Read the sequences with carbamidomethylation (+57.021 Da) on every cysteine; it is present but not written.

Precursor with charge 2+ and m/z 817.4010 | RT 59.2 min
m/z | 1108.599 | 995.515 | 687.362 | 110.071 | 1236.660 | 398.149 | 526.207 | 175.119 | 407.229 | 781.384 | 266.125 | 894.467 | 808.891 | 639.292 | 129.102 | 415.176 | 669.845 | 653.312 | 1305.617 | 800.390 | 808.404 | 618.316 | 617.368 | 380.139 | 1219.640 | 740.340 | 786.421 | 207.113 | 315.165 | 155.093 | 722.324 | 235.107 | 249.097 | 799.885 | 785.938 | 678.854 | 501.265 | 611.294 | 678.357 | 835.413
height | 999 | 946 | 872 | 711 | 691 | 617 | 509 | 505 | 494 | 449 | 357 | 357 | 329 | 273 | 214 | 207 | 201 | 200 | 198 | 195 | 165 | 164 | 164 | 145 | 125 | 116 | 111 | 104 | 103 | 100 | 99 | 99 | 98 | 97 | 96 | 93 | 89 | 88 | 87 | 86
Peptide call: MEHQLTIYNTLDR
How sure: very strong
Modified residues: none; Molecular formula: C70H112N20O23S; Precursor error: -3.4 ppm; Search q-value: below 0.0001; Neutral mass: 1632.787 Da; Stretches of unproven order: M1-E2, N9-D12
Peak labels: 110.071 (imm H), 175.119 (y(1)), 266.125 (internal HQ), 380.139 (b(3)-H2O), 398.149 (b(3)), 526.207 (b(4)), 611.294 (a(5)), 618.316 (y(5)), 639.292 (b(5)), 678.357 (y(11)-H2O(2+)), 678.854 (y(11)-NH3(2+)), 687.362 (y(11)(2+)), 722.324 (b(6)-H2O), 740.340 (b(6)), 781.384 (y(6)), 808.404 (prec-H2O(2+)), 808.891 (prec-NH3(2+)), 835.413 (b(7)-H2O), 894.467 (y(7)), 995.515 (y(8)), 1108.599 (y(9)), 1219.640 (y(10)-NH3), 1236.660 (y(10))

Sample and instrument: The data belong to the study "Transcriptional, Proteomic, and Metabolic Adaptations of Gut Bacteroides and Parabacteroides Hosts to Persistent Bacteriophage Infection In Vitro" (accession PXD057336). The enzyme used for digestion was trypsin. Peptides were fragmented with HCD and the spectra were recorded on Orbitrap Exploris 480.